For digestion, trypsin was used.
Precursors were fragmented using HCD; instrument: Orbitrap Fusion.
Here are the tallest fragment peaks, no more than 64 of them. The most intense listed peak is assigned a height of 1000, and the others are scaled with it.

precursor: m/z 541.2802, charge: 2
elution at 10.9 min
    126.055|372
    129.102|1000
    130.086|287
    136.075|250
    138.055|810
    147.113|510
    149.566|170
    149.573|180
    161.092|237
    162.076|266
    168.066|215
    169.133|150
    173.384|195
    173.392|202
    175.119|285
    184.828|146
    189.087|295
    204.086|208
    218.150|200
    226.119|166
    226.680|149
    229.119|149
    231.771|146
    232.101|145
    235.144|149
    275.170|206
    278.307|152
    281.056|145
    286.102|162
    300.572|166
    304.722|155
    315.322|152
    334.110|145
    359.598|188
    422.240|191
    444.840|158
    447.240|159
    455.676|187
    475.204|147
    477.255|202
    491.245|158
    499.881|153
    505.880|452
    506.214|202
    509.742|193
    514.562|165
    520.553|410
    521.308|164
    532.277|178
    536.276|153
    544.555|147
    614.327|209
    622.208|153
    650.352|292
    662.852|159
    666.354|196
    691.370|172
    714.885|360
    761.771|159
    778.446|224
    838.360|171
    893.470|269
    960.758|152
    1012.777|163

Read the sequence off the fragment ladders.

Precursor (2+) at m/z 541.2802: neutral mass 1080.546 Da.

y fragments, read from the C-terminus, starting with one water and one proton (19.018):
y1 147.113: +128.095 = K
y2 218.150: +71.037 = A
y3 275.170: +57.020 = G
y4 422.240: +147.070 = F
y5 521.308: +99.068 = V
y6 650.352: +129.044 = E
y7 778.446: +128.094 = K
y8 893.470: +115.024 = D
How far from the last y ion to MH+? 188.08 = a gap (could be S + T, in either order)

Together the steps give <gap 188.08>DKEVFGAK, with each open stretch written as its mass.

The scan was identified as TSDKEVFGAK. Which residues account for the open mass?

TS accounts for the 188.08 gap (calc. 188.080).
Total: 1080.545 Da calculated, 1080.546 Da from the precursor.

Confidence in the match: firm, 99%
Fragment annotation:
| m/z | ion |
|---|---|
| 129.10 | y1-H2O |
| 130.09 | y1-NH3 |
| 147.11 | y1 |
| 161.09 | a2 |
| 189.09 | b2 |
| 218.15 | y2 |
| 275.17 | y3 |
| 286.10 | b3-H2O |
| 422.24 | y4 |
| 447.24 | y8^2 |
| 521.31 | y5 |
| 532.28 | precursor-H2O^2 |
| 650.35 | y6 |
| 778.45 | y7 |
| 893.47 | y8 |